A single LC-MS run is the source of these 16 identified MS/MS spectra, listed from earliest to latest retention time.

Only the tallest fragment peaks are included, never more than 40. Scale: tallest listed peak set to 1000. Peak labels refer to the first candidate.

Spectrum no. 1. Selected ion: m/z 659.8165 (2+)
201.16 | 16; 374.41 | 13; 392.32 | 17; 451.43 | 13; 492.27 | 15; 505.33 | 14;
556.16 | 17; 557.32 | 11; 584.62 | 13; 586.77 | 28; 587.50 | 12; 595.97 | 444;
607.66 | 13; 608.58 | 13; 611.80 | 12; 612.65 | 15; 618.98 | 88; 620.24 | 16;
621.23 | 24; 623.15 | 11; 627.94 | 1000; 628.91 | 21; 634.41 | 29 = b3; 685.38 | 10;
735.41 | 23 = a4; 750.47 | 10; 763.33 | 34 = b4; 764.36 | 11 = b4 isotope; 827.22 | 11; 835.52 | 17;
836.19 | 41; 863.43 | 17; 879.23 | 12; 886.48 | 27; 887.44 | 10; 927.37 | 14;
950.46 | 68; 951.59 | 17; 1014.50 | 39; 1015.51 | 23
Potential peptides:
- (itraq8)-SLEEM(ox)SM(ox)R (confidence 0.90)
Elemental formula: C45[13C]7H91N14[15N]O20S2; Monoisotopic mass: 1317.6211 Da; Precursor error: -2.0 ppm; Intensity explained: 4%; Bonds covered: 2 of 7; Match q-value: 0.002; Neutral mass: 1317.618 Da; Residues whose order the peaks leave open: S1-E3, M5-R8

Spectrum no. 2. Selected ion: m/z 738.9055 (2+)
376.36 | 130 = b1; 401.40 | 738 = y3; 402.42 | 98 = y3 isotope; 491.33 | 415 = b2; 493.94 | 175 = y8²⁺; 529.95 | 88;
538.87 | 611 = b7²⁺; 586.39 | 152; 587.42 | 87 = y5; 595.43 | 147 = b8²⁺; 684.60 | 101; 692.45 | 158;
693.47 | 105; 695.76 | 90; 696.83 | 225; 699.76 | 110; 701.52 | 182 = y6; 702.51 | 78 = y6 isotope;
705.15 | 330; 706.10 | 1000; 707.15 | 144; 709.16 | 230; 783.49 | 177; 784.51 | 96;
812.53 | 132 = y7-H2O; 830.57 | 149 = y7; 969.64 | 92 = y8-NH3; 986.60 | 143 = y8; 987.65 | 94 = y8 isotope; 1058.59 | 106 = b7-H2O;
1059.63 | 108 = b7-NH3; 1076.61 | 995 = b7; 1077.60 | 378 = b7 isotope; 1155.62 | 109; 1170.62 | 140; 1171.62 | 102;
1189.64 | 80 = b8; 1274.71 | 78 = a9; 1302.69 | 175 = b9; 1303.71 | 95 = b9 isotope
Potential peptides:
- (itraq8)-ADRENADIIR (confidence 0.99)
Elemental formula: C54[13C]7H105N20[15N]O21; Monoisotopic mass: 1475.7999 Da; Precursor error: -2.3 ppm; Intensity explained: 61%; Bonds covered: 8 of 9; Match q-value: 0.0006; Neutral mass: 1475.796 Da; Residues whose order the peaks leave open: A6-D7

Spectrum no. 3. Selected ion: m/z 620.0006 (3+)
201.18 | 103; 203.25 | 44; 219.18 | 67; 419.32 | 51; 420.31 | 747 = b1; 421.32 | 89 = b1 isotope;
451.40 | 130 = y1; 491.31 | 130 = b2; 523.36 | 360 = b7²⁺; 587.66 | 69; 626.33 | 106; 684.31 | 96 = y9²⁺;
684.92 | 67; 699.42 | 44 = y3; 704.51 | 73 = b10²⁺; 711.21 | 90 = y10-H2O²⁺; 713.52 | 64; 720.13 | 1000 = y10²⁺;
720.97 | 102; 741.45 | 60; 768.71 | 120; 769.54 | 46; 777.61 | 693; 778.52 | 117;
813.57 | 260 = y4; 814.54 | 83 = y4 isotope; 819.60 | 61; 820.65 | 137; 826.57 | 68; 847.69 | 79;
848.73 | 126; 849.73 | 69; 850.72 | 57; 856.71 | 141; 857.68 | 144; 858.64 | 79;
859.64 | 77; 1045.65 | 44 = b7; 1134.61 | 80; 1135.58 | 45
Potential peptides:
- (itraq8)-DAPGREDNTFK(itraq8) (confidence 0.99)
Elemental formula: C66[13C]14H128N22[15N]2O26; Monoisotopic mass: 1856.9842 Da; Precursor error: -2.3 ppm; Intensity explained: 52%; Bonds covered: 5 of 10; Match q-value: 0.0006; Neutral mass: 1856.980 Da; Residues whose order the peaks leave open: P3-D7, T9-F10

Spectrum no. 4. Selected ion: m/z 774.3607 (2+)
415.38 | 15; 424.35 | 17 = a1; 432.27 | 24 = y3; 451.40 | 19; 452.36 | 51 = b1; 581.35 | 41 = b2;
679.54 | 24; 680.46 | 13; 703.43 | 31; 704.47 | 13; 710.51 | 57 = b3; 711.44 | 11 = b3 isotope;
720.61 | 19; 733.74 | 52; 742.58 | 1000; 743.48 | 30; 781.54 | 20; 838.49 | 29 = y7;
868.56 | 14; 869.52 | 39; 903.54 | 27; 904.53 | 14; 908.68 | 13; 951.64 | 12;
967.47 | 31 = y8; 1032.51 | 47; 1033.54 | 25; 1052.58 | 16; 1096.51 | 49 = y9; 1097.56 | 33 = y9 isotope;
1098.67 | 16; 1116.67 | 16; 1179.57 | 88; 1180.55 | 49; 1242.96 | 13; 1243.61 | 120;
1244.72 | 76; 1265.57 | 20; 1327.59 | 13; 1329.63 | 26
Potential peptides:
- (itraq8)-FEEASTM(ox)PC(cam)R (confidence 0.90)
Elemental formula: C57[13C]7H102N17[15N]O22S2; Monoisotopic mass: 1546.7063 Da; Precursor error: +0.4 ppm; Intensity explained: 15%; Bonds covered: 4 of 9; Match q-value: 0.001; Neutral mass: 1546.707 Da; Residues whose order the peaks leave open: A4-M7, P8-R10

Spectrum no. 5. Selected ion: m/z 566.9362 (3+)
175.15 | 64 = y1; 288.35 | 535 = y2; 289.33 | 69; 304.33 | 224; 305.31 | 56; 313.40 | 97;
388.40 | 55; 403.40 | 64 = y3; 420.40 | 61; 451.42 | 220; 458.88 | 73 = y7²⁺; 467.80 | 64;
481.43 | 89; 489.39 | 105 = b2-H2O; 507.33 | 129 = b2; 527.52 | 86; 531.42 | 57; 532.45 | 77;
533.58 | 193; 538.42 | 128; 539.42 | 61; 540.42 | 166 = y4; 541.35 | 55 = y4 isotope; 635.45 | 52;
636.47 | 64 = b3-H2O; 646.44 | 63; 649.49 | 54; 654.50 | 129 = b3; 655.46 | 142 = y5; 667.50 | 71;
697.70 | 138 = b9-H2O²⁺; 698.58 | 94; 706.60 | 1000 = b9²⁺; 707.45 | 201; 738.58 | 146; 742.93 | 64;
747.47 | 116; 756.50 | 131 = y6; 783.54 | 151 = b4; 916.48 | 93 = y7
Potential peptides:
- (itraq8)-TTFEC(cam)TDHDLR (confidence 0.99)
Elemental formula: C64[13C]7H111N20[15N]O25S; Monoisotopic mass: 1697.7986 Da; Precursor error: -6.9 ppm; Intensity explained: 56%; Bonds covered: 9 of 10; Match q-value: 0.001; Neutral mass: 1697.787 Da; Residues whose order the peaks leave open: T1-T2

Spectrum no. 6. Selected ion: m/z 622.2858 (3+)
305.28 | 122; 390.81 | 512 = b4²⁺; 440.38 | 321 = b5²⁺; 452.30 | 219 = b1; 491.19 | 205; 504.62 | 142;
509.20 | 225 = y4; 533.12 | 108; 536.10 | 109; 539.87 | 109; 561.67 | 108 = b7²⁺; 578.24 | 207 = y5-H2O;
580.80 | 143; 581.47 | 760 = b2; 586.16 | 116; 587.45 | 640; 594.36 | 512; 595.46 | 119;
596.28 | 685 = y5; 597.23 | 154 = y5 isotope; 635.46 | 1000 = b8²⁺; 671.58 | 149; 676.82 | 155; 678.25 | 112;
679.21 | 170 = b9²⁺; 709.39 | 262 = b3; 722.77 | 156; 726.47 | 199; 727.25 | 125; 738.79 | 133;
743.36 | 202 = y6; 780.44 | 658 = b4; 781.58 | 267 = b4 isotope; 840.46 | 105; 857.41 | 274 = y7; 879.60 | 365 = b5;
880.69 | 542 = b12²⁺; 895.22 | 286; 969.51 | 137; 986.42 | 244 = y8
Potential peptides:
- (itraq8)-M(ox)EQAVENFSC(cam)SRS (confidence 0.99)
Elemental formula: C68[13C]7H121N22[15N]O28S2; Monoisotopic mass: 1863.8398 Da; Precursor error: -2.3 ppm; Intensity explained: 65%; Bonds covered: 10 of 12; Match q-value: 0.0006; Neutral mass: 1863.836 Da; Residues whose order the peaks leave open: C10-R12

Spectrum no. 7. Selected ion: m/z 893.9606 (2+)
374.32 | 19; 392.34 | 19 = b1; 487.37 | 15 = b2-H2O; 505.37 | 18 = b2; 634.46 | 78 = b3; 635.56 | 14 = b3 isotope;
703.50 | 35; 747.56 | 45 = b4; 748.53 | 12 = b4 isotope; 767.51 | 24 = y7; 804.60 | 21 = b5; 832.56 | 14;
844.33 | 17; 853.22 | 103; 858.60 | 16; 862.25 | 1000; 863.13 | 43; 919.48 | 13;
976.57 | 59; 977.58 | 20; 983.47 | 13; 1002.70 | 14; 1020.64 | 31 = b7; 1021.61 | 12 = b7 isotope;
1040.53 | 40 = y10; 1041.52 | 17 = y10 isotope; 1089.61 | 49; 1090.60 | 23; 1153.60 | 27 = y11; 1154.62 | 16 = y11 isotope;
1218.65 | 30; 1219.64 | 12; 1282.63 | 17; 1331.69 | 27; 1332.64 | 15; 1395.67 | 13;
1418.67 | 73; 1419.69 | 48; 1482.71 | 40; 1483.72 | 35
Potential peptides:
- (itraq8)-SLELGSEGTTSVM(ox)R (confidence 0.90)
Elemental formula: C66[13C]7H127N20[15N]O28S; Monoisotopic mass: 1785.9085 Da; Precursor error: -1.1 ppm; Intensity explained: 18%; Bonds covered: 6 of 13; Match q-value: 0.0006; Neutral mass: 1785.907 Da; Residues whose order the peaks leave open: S6-E7, G8-R14

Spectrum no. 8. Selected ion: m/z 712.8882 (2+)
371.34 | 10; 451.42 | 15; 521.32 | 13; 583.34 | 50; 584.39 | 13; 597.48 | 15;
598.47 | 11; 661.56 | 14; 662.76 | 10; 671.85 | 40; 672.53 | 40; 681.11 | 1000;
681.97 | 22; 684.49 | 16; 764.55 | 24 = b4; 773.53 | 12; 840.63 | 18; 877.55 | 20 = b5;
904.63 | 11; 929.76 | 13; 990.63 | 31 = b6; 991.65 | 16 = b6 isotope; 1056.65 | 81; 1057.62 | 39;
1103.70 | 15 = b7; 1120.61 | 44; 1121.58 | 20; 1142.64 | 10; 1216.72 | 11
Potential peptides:
- (itraq8)-SENELILM(ox)R (confidence 0.90)
Elemental formula: C53[13C]7H105N16[15N]O20S; Monoisotopic mass: 1423.7648 Da; Precursor error: -2.0 ppm; Intensity explained: 6%; Bonds covered: 4 of 8; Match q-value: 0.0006; Neutral mass: 1423.762 Da; Residues whose order the peaks leave open: S1-E4, M8-R9

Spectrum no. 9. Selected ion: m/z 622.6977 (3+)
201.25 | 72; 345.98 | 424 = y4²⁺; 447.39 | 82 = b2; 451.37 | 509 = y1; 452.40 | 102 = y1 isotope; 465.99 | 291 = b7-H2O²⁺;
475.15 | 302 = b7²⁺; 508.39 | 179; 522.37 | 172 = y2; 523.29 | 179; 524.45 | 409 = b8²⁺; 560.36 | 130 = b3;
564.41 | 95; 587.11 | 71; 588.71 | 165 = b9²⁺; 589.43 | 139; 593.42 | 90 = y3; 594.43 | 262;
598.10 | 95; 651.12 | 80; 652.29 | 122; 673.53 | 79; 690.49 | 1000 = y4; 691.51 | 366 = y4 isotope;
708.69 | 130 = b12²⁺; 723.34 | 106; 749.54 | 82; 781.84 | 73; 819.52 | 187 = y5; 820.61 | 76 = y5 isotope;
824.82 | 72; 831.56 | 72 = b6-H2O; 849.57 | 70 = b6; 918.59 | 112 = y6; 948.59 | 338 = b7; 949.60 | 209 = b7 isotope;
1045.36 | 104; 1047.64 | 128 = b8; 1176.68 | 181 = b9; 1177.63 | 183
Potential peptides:
- (itraq8)-AAISDSVVEPAAK(itraq8) (confidence 0.99)
Elemental formula: C68[13C]14H140N20[15N]2O26; Monoisotopic mass: 1865.0720 Da; Precursor error: -0.4 ppm; Intensity explained: 74%; Bonds covered: 9 of 12; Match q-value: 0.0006; Neutral mass: 1865.071 Da; Residues whose order the peaks leave open: A1-A2, S4-S6

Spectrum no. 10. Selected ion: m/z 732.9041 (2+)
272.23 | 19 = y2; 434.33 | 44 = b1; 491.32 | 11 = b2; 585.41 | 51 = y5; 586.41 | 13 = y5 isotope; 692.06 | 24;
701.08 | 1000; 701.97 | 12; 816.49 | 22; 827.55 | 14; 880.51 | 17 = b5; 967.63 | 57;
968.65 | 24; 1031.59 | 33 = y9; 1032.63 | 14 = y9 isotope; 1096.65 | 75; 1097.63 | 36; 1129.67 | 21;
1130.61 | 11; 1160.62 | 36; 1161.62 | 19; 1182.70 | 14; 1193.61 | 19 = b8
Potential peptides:
- (itraq8)-EGM(ox)LETLVPR (confidence 0.90)
Elemental formula: C56[13C]7H109N16[15N]O20S; Monoisotopic mass: 1463.7961 Da; Precursor error: -1.7 ppm; Intensity explained: 14%; Bonds covered: 4 of 9; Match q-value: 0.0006; Neutral mass: 1463.794 Da; Residues whose order the peaks leave open: M3-E5, T6-V8, P9-R10

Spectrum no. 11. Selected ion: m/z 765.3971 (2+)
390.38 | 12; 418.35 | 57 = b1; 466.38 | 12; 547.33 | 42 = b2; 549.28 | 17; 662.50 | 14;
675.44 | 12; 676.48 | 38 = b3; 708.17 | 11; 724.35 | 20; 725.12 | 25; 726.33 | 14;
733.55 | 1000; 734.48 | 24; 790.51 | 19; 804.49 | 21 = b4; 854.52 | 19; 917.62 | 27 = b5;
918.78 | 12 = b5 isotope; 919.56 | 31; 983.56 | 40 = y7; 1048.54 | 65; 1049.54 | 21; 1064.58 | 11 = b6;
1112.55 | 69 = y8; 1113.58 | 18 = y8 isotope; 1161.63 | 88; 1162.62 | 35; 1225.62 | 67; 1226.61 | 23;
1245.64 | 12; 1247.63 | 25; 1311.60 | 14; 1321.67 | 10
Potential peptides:
- (itraq8)-LEEQLM(ox)QYR (confidence 0.90)
Elemental formula: C59[13C]7H108N17[15N]O21S; Monoisotopic mass: 1528.7862 Da; Precursor error: -4.3 ppm; Intensity explained: 17%; Bonds covered: 6 of 8; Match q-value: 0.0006; Neutral mass: 1528.780 Da; Residues whose order the peaks leave open: Q7-R9

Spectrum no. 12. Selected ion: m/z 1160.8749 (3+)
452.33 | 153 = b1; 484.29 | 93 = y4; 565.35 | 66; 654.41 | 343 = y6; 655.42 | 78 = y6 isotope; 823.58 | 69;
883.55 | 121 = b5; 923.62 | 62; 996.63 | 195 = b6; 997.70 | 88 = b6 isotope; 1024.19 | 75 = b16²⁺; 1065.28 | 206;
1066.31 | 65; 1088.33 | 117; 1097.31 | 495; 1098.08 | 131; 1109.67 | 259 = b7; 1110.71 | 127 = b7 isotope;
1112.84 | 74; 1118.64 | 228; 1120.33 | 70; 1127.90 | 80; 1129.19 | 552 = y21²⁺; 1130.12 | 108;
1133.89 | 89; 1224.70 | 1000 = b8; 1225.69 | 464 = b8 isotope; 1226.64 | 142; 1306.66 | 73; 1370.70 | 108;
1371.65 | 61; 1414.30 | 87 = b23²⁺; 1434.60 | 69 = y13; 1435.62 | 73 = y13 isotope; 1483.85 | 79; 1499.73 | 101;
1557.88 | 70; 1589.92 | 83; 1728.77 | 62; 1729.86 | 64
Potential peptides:
- (itraq8)-FLSC(cam)ALIDPTHEGTAEGM(ox)ENM(ox)ADAVTHAR (confidence 0.90)
Elemental formula: C138[13C]7H230N41[15N]O51S3; Monoisotopic mass: 3479.6062 Da; Precursor error: -1.0 ppm; Intensity explained: 58%; Bonds covered: 8 of 28; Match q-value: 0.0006; Neutral mass: 3479.603 Da; Residues whose order the peaks leave open: L2-A5, P9-E16, G17-D23, A24-V25, T26-R29

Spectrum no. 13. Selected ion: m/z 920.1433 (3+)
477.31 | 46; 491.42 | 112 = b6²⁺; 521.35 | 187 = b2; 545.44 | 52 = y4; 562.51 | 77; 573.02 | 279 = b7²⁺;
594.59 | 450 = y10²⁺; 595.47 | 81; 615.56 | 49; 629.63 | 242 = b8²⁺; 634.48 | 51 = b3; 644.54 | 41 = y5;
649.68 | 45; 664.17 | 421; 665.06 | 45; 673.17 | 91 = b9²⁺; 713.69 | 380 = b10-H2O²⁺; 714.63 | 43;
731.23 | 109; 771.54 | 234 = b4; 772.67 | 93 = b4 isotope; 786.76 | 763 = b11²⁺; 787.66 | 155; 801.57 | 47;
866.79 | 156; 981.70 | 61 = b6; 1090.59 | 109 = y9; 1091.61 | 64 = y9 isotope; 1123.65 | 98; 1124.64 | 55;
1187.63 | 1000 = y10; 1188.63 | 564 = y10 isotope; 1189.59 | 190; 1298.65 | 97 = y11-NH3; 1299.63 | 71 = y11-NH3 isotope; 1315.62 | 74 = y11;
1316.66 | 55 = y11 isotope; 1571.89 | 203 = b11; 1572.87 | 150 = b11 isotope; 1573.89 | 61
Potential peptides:
- (itraq8)-TDLHPIYISVQPPSM(ox)DVLEQR (confidence 0.90)
Elemental formula: C115[13C]7H196N31[15N]O38S; Monoisotopic mass: 2757.4314 Da; Precursor error: -8.5 ppm; Intensity explained: 76%; Bonds covered: 12 of 20; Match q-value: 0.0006; Neutral mass: 2757.408 Da; Residues whose order the peaks leave open: T1-D2, P5-I6, P13-D16, L18-R21

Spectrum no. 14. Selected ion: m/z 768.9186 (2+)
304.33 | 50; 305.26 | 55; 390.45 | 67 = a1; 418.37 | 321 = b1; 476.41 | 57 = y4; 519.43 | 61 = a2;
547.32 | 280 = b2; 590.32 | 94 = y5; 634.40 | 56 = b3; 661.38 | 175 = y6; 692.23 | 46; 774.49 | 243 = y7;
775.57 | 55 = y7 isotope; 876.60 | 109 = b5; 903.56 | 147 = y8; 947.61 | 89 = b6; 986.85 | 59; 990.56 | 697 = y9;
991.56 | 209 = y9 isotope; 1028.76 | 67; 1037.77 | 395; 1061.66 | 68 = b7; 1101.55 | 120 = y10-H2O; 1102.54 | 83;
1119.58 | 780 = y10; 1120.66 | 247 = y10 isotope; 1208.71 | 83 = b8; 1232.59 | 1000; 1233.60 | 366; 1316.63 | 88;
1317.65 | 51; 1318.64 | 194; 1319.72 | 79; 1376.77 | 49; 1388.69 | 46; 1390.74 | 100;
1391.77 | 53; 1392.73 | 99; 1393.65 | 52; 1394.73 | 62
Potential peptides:
- (itraq8)-LESELANFGPR (confidence 0.99)
Elemental formula: C61[13C]7H109N18[15N]O21; Monoisotopic mass: 1535.8251 Da; Precursor error: -1.6 ppm; Intensity explained: 57%; Bonds covered: 8 of 10; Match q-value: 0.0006; Neutral mass: 1535.823 Da; Residues whose order the peaks leave open: G9-R11

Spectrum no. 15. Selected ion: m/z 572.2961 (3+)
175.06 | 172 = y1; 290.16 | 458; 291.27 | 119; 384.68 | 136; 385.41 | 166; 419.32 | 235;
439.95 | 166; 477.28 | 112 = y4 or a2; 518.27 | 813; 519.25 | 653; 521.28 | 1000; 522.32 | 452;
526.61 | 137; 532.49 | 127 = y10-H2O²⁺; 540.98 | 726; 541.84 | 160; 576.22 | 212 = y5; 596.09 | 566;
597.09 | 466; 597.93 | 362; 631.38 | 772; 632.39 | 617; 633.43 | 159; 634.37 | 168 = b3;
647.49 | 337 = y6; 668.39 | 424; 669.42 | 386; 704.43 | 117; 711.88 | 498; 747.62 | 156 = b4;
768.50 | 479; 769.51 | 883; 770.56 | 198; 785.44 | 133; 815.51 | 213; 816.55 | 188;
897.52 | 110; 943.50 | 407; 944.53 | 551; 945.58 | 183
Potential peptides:
- (itraq8)-AEELFSSAVC(cam)AAR (confidence 0.90)
Elemental formula: C66[13C]7H119N20[15N]O24S; Monoisotopic mass: 1713.8663 Da; Precursor error: +0.1 ppm; Intensity explained: 9%; Bonds covered: 5 of 12; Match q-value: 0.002; Neutral mass: 1713.866 Da; Residues whose order the peaks leave open: A1-E3, F5-S7, V9-A12

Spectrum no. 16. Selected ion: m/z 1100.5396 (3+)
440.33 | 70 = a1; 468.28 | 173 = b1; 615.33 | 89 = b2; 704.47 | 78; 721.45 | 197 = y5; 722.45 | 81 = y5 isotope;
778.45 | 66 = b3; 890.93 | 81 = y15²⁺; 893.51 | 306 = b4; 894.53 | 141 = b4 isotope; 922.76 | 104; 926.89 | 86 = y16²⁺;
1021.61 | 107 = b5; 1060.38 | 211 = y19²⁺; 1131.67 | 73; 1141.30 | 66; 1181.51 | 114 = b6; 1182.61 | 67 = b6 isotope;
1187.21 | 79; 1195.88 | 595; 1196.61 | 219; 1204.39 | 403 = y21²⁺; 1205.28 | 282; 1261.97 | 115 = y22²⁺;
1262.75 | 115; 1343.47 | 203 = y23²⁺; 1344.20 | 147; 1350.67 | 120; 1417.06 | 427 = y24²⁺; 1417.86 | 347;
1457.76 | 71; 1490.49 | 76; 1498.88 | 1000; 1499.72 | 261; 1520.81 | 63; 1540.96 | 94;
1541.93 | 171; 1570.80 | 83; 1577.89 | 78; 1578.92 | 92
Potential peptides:
- (itraq8)-YFYDQC(cam)PAVAGYGPIEQLSDYNRIR (confidence 0.90)
Elemental formula: C142[13C]7H219N38[15N]O44S; Monoisotopic mass: 3298.6024 Da; Precursor error: -1.6 ppm; Intensity explained: 41%; Bonds covered: 9 of 24; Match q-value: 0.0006; Neutral mass: 3298.597 Da; Residues whose order the peaks leave open: P7-V9, G11-D20, Y21-R25

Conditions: Source organism: Rattus rattus. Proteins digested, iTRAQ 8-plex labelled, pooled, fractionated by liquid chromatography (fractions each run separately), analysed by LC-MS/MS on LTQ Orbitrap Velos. The sample: material: INS-1E insulinoma cells; strain: INS-1E. Proteins were cut into peptides with trypsin. Instrument used: LTQ Orbitrap Velos. Fragmentation used: CID. Fragment m/z values are accurate only to about 0.5.